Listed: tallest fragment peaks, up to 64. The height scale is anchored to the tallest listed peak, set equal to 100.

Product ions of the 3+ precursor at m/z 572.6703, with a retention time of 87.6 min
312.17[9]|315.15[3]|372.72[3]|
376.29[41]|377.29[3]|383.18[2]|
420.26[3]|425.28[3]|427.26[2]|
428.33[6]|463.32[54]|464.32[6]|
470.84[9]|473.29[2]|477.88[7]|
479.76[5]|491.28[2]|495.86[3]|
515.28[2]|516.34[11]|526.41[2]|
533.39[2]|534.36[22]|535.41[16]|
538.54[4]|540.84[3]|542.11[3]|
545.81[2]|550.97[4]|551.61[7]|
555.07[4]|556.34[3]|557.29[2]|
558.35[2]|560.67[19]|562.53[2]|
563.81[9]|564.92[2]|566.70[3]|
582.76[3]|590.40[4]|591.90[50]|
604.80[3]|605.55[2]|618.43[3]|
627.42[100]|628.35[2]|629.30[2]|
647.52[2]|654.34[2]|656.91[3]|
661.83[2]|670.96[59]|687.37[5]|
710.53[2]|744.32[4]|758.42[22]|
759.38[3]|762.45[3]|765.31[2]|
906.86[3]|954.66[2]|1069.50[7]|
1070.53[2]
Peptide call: (tmt)-QLSEAPVDLASK(tmt), secure
PTMs: a TMT 6/10/11-plex tag on the N-terminus and a TMT 6/10/11-plex tag on K12; Molecular formula: C70[13C]8H132N16[15N]2O24; Theoretical neutral mass: 1714.9871 Da; Explained intensity: 73%; Taxon: Homo sapiens; Observed mass: 1714.989 Da; Order taken from the database: Q1-E4
Labelled peaks: 376.29 (y1) | 377.29 (y1 13C) | 428.33 (b6 2+) | 463.32 (y2) | 464.32 (y2 13C) | 470.84 (y7-H2O 2+) | 477.88 (b7 2+) | 479.76 (y7 2+) | 515.28 (y8 2+) | 516.34 (y3-H2O) | 534.36 (y3) | 591.90 (b9 2+) | 627.42 (b10 2+) | 670.96 (b11 2+) | 687.37 (b4) | 758.42 (b5) | 759.38 (b5 13C) | 762.45 (y5) | 954.66 (b7) | 1069.50 (b8) | 1070.53 (b8 13C)

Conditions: The biological material was derived from Homo sapiens. Sample details: run type: fraction series; strain: Jurkat; material: cells; health: T-cell acute lymphoblastic leukemia cell line; time: 4 hours; tmt channels: vehicle (DMSO) x3, ALV1 1 µM, ALV2 1 µM; fraction: 6. For digestion, trypsin was used. Mass spectrometer: Orbitrap Fusion Lumos. Fragmentation method: CID. The fragment scans are low resolution (about ±0.5 m/z).